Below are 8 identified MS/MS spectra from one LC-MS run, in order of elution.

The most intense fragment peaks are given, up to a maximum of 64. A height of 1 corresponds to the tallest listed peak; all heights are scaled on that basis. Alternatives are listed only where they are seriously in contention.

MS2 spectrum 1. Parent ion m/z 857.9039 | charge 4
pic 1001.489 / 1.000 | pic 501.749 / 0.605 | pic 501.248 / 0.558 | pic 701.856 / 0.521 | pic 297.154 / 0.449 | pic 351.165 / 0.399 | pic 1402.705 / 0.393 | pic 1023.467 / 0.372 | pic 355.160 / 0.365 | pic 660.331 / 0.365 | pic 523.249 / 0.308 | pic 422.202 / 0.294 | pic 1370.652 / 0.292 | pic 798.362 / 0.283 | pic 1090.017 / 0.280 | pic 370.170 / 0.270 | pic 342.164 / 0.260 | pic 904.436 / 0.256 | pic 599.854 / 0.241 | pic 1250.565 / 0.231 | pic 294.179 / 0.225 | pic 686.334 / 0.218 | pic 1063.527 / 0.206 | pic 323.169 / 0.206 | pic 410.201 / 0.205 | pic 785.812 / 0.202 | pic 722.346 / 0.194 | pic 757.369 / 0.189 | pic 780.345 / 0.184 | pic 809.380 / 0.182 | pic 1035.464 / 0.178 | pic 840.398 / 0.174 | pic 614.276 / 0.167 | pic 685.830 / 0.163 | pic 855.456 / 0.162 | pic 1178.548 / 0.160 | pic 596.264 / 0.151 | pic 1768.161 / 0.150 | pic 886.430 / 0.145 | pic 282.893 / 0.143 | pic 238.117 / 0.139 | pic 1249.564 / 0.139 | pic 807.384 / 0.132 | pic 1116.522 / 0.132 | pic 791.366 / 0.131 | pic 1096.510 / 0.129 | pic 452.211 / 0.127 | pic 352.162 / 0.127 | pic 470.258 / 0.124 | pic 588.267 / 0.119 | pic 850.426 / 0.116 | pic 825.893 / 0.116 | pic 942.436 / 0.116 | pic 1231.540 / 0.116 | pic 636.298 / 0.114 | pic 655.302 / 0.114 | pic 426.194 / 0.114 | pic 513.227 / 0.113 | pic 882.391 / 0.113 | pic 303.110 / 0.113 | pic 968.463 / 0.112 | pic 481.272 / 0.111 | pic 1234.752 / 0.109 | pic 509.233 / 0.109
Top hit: EPAAASSPSPQPEPQAPEQASPGTNPPSSYKPEP selected as M+1
Match probability: 85%
Modified residues: none
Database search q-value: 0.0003
Protein's organism: Sparus aurata
Peak labels: 297.154: PQA internal | 323.169: PQP internal | 342.164: y3 | 351.165: b4-H2O | 355.160: QPE internal | 370.170: PGTN internal | 410.201: PSPQ internal | 422.202: b5-H2O | 426.194: EPQA internal | 452.211: PQPE internal | 470.258: y4 | 501.248: y9(2+) | 501.749: y9(2+) isotope | 509.233: b6-H2O | 513.227: PEQAS internal | 523.249: PEPQA internal | 596.264: b7-H2O | 614.276: b7 | 636.298: PSPQPE internal | 660.331: PPSSYK internal | 685.830: y13(2+) | 686.334: y13(2+) isotope | 780.345: b9-H2O | 798.362: b9 | 807.384: y7 | 886.430: y8-H2O | 904.436: y8 | 1001.489: y9 | 1023.467: b11 | 1090.017: y21(2+) | 1249.564: b13 | 1250.565: b13 isotope | 1370.652: y13

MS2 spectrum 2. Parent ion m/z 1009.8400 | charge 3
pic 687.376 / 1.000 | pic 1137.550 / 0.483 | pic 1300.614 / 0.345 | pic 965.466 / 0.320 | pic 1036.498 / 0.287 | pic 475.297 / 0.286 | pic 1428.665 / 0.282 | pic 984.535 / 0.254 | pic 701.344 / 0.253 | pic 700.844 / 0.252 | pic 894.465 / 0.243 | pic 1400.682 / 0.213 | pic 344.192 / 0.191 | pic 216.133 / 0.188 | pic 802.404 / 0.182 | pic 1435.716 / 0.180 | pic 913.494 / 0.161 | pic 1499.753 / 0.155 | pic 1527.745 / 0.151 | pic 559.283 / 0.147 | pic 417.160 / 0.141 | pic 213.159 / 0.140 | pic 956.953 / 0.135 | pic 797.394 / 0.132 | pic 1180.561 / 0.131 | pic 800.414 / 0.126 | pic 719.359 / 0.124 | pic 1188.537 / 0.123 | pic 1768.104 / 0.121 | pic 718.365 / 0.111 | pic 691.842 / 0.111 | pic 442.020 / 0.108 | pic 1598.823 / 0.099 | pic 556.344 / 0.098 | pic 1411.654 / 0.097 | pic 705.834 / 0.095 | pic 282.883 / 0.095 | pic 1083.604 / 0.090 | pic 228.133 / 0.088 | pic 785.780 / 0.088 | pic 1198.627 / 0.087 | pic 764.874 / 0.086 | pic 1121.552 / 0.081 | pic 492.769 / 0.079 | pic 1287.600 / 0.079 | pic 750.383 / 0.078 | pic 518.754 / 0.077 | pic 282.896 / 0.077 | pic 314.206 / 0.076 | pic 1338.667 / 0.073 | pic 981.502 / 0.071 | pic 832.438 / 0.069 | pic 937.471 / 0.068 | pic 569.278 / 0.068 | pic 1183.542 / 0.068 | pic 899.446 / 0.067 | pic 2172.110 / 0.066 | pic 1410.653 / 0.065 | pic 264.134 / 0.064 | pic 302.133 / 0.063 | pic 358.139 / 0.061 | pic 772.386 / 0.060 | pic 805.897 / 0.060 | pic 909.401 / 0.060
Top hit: LVSKQEDLAVDSDVVQYTAYDPDTARK selected as M+1
Match probability: 99%
Modified residues: none
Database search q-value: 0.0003
Protein's organism: Sparus aurata
Peak labels: 213.159: b2 | 216.133: SK internal | 228.133: VQ internal | 302.133: VDS internal | 344.192: y6(2+) | 417.160: VDSD internal | 475.297: y4 | 492.769: b9(2+) | 518.754: y9(2+) | 556.344: b5 | 569.278: y10(2+) | 687.376: y6 | 691.842: b13-H2O(2+) | 700.844: b13(2+) | 701.344: b13(2+) isotope | 705.834: y12-H2O(2+) | 750.383: b14(2+) | 800.414: b7 | 802.404: y7 | 913.494: b8 | 965.466: y8 | 984.535: b9 | 1036.498: y9 | 1083.604: b10 | 1137.550: y10 | 1198.627: b11 | 1300.614: y11 | 1400.682: b13 | 1410.653: y12-H2O | 1411.654: y12-NH3 | 1428.665: y12 | 1499.753: b14 | 1527.745: y13 | 1598.823: b15

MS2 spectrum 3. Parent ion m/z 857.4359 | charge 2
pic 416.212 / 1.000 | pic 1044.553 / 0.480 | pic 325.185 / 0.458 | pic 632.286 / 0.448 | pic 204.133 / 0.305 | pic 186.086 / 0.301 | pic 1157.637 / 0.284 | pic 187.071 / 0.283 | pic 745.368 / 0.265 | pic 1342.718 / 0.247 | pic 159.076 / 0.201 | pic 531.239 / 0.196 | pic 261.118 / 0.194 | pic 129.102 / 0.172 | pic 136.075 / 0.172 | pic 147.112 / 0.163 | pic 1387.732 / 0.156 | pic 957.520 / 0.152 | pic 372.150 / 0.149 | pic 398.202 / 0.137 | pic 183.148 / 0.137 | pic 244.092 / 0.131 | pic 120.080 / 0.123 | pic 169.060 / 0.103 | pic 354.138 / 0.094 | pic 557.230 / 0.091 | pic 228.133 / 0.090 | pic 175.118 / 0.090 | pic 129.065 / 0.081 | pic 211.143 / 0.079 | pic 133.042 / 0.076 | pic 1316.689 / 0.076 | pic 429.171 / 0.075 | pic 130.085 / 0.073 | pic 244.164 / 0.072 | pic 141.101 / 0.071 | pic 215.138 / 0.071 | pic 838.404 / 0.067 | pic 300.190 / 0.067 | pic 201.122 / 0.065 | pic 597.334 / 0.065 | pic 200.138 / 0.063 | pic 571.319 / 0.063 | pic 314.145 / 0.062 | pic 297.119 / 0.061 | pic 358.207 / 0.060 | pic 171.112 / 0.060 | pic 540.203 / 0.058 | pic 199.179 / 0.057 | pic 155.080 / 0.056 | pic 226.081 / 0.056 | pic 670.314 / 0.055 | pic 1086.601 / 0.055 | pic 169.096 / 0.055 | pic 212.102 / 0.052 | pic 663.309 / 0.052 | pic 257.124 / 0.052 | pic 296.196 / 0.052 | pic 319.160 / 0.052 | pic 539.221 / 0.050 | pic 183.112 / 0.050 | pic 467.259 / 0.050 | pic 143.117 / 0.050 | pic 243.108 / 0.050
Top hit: DAGQGQLSVLITDPDGK
Match probability: 99%
Modified residues: none
Precursor mass error: -0.5 ppm
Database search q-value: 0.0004
Protein's organism: Sparus aurata
Peak labels: 129.065: AG internal | 129.102: y1-H2O | 130.085: y1-NH3 | 147.112: y1 | 159.076: a2 | 169.060: b2-H2O | 183.112: LS-H2O internal | 186.086: GQ internal | 187.071: b2 | 201.122: LS internal | 204.133: y2 | 215.138: IT internal | 226.081: b3-H2O | 243.108: GQG internal | 244.092: b3 | 257.124: AGQ internal | 300.190: LSV internal | 314.145: QGQ internal | 319.160: y3 | 354.138: b4-H2O | 372.150: b4 | 398.202: y4-H2O | 416.212: y4 | 429.171: b5 | 531.239: y5 | 539.221: b6-H2O | 540.203: b6-NH3 | 557.230: b6 | 632.286: y6 | 670.314: b7 | 745.368: y7 | 838.404: b9-H2O | 957.520: y9 | 1044.553: y10 | 1157.637: y11 | 1342.718: y13

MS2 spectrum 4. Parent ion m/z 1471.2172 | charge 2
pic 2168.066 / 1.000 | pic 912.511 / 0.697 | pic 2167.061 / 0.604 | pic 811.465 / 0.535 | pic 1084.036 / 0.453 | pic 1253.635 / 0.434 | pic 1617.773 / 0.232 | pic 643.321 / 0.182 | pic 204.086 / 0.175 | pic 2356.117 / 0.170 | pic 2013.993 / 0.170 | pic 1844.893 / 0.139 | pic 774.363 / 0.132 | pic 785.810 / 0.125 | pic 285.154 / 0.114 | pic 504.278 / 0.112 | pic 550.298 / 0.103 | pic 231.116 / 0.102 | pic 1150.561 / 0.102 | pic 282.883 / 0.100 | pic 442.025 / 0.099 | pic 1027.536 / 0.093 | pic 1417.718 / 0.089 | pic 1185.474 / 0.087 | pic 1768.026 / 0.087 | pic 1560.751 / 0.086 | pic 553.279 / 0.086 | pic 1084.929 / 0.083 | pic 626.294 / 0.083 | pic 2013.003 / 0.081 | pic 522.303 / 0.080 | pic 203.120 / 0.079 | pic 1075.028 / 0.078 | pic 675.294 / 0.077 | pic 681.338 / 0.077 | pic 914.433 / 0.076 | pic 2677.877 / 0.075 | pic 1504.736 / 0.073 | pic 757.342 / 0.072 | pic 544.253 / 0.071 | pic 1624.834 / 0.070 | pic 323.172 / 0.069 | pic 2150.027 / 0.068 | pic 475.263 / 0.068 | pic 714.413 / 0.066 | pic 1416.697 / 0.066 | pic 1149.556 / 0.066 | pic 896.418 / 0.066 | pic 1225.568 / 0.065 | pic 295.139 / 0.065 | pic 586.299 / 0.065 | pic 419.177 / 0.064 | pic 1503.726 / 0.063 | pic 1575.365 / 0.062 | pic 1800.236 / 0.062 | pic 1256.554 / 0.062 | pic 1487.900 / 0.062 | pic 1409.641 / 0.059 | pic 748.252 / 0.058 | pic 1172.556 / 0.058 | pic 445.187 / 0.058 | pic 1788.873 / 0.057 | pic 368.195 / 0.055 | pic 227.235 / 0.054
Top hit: MVVGQAGMPGPAGGLGGSYPEDTPPIETVR selected as M+1
Match probability: 99%
Modified residues: none
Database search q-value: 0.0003
Protein's organism: Sparus aurata
Peak labels: 203.120: a2 | 231.116: b2 | 285.154: VGQ internal | 323.172: PGPA internal | 504.278: y4 | 586.299: b6 | 626.294: b7-NH3 | 643.321: b7 | 714.413: y6 | 757.342: b8-NH3 | 774.363: b8 | 811.465: y7 | 912.511: y8 | 914.433: y18-NH3(2+) | 1027.536: y9 | 1075.028: y22-H2O(2+) | 1084.036: y22(2+) | 1149.556: y23(2+) | 1253.635: y11 | 1416.697: y12 | 1503.726: y13 | 1504.736: y13 isotope | 1560.751: y14 | 1617.773: y15 | 1844.893: y18 | 2013.003: y20 | 2013.993: y20 isotope | 2150.027: y22-NH3 | 2167.061: y22 | 2168.066: y22 isotope

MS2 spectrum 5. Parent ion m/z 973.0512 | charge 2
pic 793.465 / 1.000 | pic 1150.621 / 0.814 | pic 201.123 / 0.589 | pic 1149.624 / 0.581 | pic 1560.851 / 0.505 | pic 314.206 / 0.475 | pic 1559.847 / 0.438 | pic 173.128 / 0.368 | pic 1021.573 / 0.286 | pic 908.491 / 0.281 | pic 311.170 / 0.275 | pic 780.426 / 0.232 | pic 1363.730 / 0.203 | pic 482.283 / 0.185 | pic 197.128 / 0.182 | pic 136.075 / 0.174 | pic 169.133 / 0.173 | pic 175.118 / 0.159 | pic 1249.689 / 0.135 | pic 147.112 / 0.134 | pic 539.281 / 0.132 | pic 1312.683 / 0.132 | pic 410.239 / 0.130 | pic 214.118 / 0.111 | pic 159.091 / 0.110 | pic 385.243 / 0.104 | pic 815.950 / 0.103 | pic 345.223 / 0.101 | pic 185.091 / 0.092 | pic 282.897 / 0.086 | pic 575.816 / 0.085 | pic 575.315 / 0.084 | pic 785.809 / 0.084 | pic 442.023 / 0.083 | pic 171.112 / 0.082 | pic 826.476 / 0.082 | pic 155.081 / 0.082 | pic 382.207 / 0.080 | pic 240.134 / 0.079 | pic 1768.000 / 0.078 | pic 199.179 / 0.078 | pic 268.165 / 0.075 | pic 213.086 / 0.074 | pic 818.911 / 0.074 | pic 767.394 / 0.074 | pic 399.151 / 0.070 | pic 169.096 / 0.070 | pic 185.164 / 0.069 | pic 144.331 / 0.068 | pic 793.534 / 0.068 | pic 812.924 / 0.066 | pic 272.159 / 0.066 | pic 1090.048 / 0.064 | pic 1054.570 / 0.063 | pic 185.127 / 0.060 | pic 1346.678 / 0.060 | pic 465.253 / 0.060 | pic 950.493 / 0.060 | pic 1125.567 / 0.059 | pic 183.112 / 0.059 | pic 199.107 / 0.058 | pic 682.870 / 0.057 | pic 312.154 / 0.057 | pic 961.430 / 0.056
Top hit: SLLAPVNVEIDPTIHGIR selected as M+1
Match probability: 99%
Modified residues: none
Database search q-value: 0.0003
Protein's organism: Sparus aurata
Peak labels: 169.096: AP internal | 169.133: PV-CO internal | 171.112: GI internal | 173.128: a2 | 175.118: y1 | 183.112: b2-H2O | 185.091: DP-CO internal | 185.127: LA internal | 197.128: PV internal | 199.107: PT internal | 201.123: b2 | 213.086: DP internal | 214.118: VN internal | 268.165: APV internal | 311.170: PVN internal | 314.206: b3 | 345.223: y3 | 382.207: APVN internal | 385.243: b4 | 410.239: PVNV internal | 465.253: y4-NH3 | 482.283: y4 | 539.281: PVNVE internal | 575.816: y10(2+) | 780.426: y14(2+) | 793.465: y7 | 815.950: y15(2+) | 908.491: y8 | 1021.573: y9 | 1150.621: y10 | 1249.689: y11 | 1363.730: y12 | 1559.847: y14 | 1560.851: y14 isotope

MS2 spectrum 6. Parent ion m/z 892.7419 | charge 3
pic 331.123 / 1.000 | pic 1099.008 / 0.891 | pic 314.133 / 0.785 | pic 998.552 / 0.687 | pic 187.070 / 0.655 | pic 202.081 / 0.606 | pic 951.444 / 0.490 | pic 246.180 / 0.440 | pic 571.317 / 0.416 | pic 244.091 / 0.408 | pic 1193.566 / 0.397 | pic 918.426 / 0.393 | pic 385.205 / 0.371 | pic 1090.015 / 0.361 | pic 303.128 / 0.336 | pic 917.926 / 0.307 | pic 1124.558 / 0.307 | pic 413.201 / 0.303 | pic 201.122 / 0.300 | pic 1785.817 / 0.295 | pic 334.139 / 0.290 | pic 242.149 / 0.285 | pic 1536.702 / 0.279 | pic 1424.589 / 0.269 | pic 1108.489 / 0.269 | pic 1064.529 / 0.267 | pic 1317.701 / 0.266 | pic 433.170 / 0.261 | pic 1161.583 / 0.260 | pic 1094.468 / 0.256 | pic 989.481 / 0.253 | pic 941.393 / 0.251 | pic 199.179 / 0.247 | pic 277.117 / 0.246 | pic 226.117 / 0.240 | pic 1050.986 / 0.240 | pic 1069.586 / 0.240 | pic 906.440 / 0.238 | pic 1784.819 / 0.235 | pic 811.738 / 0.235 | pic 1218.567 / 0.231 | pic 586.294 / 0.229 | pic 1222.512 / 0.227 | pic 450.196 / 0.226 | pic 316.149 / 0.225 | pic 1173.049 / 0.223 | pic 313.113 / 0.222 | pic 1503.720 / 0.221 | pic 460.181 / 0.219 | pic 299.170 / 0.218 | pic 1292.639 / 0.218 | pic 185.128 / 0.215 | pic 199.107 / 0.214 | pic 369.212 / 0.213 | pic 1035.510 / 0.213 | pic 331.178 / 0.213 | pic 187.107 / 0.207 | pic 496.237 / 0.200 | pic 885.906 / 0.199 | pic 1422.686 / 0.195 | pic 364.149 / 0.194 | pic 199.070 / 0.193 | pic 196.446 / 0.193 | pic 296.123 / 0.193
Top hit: SGGEFPTDVTFDEVELSDMKEDVK selected as M+2
Match probability: 90%
Modified residues: none
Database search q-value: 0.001
Protein's organism: Sparus aurata
Peak labels: 202.081: b3 | 244.091: GGE internal | 246.180: y2 | 296.123: PTD-H2O internal | 303.128: a4 | 313.113: b4-H2O | 314.133: PTD internal | 316.149: TDV internal | 331.123: b4 | 334.139: GEF internal | 364.149: TFD internal | 413.201: PTDV internal | 460.181: b5-H2O | 951.444: y8 | 1064.529: y9 | 1099.008: y19(2+) | 1193.566: y10 | 1292.639: y11 | 1536.702: y13 | 1784.819: y15 | 1785.817: y15 isotope

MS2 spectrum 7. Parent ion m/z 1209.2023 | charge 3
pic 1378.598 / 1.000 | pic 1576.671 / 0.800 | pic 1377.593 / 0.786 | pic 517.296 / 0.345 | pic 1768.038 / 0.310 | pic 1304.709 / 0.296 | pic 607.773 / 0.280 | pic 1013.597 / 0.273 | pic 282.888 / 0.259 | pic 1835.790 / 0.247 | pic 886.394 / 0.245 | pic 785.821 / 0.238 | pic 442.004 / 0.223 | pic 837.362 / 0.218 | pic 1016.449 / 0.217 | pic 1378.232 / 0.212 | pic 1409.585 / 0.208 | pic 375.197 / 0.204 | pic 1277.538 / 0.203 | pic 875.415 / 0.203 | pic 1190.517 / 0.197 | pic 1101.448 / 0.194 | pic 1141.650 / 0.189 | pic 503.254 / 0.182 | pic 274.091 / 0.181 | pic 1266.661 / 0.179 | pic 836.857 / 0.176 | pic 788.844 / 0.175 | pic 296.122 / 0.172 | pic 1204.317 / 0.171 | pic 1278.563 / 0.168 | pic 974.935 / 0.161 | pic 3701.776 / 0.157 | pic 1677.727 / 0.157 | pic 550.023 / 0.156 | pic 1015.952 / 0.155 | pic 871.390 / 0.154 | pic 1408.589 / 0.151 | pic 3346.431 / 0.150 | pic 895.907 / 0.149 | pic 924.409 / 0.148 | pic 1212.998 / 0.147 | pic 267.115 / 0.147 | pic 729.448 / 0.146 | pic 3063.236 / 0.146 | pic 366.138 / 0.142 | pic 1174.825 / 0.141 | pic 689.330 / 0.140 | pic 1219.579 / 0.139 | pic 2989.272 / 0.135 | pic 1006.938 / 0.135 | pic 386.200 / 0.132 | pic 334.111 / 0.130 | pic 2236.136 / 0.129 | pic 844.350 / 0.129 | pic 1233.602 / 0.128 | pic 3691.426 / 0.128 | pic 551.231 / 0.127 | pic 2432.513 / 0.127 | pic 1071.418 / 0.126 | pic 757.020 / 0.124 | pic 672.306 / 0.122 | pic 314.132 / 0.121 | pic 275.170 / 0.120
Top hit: KGSGQEFHDDLYPDTVGTTPAMSADEWWQGGNK selected as M+1
Match probability: 90%
Modified residues: none
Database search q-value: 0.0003
Protein's organism: Sparus aurata
Peak labels: 296.122: PDT-H2O internal | 314.132: PDT internal | 375.197: y4 | 503.254: y5 | 551.231: b10(2+) | 607.773: b11(2+) | 672.306: y6-NH3 | 689.330: y6 | 788.844: y14(2+) | 836.857: b15-H2O(2+) | 837.362: b15-NH3(2+) | 871.390: b8 | 875.415: y7 | 886.394: b16-H2O(2+) | 1015.952: b19-H2O(2+) | 1016.449: b19-NH3(2+) | 1101.448: b10 | 1190.517: y10 | 1277.538: y11 | 1377.593: b12 | 1378.598: b12 isotope | 1408.589: y12 | 1409.585: y12 isotope | 1576.671: y14 | 1677.727: y15 | 1835.790: y17 | 3346.431: b31-H2O

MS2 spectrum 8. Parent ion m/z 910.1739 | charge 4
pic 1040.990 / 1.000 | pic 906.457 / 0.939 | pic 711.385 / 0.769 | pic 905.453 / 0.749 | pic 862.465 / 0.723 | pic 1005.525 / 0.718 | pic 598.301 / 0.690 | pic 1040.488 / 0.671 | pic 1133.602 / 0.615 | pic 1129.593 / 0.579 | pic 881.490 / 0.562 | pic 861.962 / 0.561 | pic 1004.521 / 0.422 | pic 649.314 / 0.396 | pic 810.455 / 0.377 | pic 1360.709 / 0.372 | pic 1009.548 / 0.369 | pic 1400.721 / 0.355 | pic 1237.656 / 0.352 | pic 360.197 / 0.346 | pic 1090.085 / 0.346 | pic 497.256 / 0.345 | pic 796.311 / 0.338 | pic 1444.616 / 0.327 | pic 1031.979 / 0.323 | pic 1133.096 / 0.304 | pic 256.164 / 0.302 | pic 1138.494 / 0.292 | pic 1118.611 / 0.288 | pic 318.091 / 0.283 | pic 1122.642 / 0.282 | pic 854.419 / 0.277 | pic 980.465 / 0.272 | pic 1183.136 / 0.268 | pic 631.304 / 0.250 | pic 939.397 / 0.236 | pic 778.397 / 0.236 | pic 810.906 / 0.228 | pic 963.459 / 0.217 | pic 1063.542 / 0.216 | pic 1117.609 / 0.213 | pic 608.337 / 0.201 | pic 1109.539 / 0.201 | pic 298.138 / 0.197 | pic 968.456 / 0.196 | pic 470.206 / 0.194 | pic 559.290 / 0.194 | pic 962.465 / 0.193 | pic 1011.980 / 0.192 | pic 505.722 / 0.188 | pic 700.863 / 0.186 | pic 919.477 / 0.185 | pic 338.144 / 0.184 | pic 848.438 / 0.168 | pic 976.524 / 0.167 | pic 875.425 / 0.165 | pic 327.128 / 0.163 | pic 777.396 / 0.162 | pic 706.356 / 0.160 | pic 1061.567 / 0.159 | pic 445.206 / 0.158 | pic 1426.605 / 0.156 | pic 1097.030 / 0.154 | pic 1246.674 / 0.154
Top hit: EVKYEPFSFSDDIGSNNSGYYDLQAVLTHQGR selected as M+1
Match probability: 98%
Modified residues: none
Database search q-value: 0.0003
Protein's organism: Sparus aurata
Peak labels: 318.091: SDD internal | 360.197: y3 | 497.256: y4 | 598.301: y5 | 631.304: b5-H2O | 649.314: b5 | 700.863: y12(2+) | 711.385: y6 | 810.455: y7 | 810.906: y14(2+) | 854.419: y15(2+) | 875.425: b7-H2O | 881.490: y8 | 962.465: b8-H2O | 963.459: b8-H2O isotope | 968.456: y17(2+) | 980.465: b8 | 1009.548: y9 | 1011.980: y18(2+) | 1031.979: y19-NH3(2+) | 1040.488: y19(2+) | 1040.990: y19(2+) isotope | 1097.030: y20(2+) | 1237.656: y11 | 1400.721: y12 | 1426.605: b12-H2O | 1444.616: b12

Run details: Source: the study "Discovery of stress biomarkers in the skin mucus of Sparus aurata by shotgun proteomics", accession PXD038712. The sample was prepared from Sparus aurata. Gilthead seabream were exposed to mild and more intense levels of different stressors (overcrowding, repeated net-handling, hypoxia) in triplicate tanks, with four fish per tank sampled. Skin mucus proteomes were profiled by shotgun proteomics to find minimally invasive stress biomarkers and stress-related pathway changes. The sample: material: skin mucus; treatment: hypoxia. Protein digestion was performed with trypsin. Spectra from Q Exactive.